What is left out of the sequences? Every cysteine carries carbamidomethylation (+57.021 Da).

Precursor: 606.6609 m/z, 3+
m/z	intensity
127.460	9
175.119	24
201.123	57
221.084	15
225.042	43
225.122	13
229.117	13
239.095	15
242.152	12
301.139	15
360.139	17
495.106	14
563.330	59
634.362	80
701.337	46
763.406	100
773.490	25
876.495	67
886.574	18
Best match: DLTEELQILEAGLFAR
Match confidence: 0.90
Precursor error: +2.1 ppm
Cleavages seen: 7 of 15
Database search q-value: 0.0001
What each peak is: 175.119 y(1), 201.123 a(2), 229.117 b(2), 360.139 TEE internal, 563.330 y(5), 634.362 y(6), 701.337 b(6), 763.406 y(7), 876.495 y(8)

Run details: The enzyme used for digestion was trypsin. Data were collected with HCD fragmentation on Q Exactive HF.